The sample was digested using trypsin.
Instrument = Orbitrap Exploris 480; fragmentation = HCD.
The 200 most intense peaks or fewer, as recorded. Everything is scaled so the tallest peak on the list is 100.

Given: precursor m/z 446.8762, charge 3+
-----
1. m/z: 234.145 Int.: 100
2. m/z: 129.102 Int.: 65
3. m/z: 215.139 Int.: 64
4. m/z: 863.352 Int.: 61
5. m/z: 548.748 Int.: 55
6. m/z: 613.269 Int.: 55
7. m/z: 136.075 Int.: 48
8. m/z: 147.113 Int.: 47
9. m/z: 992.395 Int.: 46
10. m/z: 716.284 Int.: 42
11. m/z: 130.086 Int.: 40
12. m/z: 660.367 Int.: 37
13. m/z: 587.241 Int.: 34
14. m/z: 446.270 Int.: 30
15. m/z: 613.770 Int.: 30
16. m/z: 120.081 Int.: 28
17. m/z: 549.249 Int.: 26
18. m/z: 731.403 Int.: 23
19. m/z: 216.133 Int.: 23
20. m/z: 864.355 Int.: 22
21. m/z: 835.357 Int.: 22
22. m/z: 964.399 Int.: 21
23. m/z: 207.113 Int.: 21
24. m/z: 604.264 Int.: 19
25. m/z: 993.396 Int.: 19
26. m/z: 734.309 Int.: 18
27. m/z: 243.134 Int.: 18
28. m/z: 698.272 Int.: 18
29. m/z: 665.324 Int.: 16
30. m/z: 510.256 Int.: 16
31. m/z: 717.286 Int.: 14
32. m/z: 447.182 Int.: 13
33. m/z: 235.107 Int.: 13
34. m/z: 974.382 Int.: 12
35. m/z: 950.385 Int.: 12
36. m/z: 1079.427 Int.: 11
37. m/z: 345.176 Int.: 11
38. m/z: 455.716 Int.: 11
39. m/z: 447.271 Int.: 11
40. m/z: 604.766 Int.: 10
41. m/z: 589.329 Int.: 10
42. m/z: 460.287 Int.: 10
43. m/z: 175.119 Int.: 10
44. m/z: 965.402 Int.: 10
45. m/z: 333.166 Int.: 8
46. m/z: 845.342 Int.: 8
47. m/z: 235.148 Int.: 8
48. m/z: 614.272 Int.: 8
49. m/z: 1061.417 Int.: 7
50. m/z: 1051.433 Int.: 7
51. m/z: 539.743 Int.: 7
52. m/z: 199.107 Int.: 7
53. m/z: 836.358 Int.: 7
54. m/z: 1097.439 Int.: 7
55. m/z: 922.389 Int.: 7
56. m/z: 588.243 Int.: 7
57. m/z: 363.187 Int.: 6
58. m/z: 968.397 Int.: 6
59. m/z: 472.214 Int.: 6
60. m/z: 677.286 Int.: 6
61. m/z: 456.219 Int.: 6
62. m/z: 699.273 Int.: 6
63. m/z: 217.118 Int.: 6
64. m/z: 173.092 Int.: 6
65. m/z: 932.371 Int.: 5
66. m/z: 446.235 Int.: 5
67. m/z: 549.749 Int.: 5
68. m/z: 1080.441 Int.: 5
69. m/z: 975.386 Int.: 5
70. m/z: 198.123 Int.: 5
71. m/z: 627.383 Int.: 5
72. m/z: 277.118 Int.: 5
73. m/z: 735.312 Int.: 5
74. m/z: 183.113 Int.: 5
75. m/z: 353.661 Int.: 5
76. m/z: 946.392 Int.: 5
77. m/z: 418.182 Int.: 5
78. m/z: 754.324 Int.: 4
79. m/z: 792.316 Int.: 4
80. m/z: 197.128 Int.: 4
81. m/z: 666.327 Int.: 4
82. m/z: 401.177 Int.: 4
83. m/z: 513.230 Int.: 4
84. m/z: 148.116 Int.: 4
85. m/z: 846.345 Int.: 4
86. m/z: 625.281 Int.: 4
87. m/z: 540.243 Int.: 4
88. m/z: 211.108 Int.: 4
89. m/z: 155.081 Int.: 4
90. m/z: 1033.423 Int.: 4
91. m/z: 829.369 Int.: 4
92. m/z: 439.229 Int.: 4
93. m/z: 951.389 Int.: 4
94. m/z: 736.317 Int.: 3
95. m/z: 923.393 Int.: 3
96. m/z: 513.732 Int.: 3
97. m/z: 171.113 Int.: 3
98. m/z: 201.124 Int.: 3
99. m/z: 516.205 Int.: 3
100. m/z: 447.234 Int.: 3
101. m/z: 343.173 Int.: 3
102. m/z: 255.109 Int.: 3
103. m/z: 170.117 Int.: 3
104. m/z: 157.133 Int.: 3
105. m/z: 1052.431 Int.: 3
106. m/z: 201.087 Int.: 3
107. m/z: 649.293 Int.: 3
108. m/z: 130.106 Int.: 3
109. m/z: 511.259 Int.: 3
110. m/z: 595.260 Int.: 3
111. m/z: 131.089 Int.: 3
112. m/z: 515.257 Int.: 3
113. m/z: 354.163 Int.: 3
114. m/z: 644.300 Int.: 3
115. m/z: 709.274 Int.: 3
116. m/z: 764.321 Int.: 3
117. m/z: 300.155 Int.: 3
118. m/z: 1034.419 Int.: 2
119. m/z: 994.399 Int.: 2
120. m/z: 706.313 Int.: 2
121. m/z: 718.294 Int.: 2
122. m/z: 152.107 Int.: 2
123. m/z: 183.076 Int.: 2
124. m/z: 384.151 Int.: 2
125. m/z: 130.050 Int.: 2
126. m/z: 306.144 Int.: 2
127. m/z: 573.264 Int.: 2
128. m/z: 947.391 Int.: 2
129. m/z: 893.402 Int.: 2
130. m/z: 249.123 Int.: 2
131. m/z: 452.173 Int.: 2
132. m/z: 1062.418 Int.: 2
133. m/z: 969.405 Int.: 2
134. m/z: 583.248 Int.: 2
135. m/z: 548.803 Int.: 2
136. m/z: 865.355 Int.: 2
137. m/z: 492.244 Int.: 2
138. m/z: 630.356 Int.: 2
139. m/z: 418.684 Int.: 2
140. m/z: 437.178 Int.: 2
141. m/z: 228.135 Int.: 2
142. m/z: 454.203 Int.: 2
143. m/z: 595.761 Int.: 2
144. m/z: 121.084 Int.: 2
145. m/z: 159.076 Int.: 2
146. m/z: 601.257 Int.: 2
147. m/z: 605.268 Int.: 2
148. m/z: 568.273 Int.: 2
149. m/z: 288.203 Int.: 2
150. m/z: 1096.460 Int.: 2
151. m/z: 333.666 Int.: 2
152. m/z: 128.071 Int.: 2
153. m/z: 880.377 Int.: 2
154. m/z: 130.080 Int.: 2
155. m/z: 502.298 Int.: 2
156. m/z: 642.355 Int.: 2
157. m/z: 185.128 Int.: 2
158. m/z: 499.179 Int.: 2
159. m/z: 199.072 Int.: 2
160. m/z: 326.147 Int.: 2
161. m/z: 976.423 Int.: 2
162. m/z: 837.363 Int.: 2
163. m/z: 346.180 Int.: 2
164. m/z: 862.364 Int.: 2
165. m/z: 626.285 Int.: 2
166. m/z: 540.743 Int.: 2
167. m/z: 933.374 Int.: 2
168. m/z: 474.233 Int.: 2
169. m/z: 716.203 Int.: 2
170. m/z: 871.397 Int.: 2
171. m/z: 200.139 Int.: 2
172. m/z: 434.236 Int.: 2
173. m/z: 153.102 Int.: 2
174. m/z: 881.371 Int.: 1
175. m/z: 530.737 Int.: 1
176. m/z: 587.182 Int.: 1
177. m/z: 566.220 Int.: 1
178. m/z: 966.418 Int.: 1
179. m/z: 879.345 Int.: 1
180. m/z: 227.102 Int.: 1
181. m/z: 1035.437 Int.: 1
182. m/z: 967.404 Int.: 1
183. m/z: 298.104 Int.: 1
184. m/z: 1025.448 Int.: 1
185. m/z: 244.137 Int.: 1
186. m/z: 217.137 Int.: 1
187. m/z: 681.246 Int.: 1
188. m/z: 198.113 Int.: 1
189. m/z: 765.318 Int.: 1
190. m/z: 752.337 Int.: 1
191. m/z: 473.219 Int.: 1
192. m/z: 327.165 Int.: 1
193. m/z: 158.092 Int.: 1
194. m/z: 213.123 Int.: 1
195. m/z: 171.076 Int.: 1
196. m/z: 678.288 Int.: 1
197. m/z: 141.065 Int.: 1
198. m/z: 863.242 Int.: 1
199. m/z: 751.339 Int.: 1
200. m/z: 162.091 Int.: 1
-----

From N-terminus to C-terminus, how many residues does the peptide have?
It has 11 residues.

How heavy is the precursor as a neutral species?
It comes to 1337.607 Da, via (m/z − 1.00728) × 3.

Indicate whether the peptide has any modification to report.
Modifications to report: none.

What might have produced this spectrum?
LEADREDFESK - 0.99

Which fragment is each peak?
234.145 y2; 129.102 y1-18; 215.139 a2; 548.748 y9^2; 613.269 y10^2; 147.113 y1; 130.086 y1-17; 613.770 y10^2 iso1; 120.081 immonium F; 549.249 y9^2 iso1; 216.133 y2-18; 604.264 y10-18^2; 243.134 b2; 510.256 y4; 345.176 y3-18; 455.716 y7^2; 604.766 y10-18^2 iso1; 235.148 y2 iso1; 614.272 y10^2 iso2; 539.743 y9-18^2; 363.187 y3; 472.214 internal EADR; 456.219 y7^2 iso1; 217.118 y2-17; 173.092 y3-18^2; 549.749 y9^2 iso2; 277.118 internal FE; 754.324 y6; 401.177 internal DRE; 513.230 y8^2; 148.116 y1 iso1; 625.281 y5; 540.243 y9-18^2 iso1; 829.369 b7; 513.732 y8^2 iso1; 516.205 internal DRED; 343.173 internal ADR; 201.087 internal EA; 511.259 y4 iso1; 131.089 y1-17 iso1; 183.076 internal EA-18; 893.402 y7-17; 249.123 internal FE-28; 492.244 y4-18; 121.084 immonium F iso1; 605.268 y10-18^2 iso2; 568.273 b5-17; 346.180 y3-18 iso1; 626.285 y5 iso1; 540.743 y9-18^2 iso2; 1025.448 y8; 244.137 b2 iso1; 217.137 y2-18 iso1; 473.219 internal EADR iso1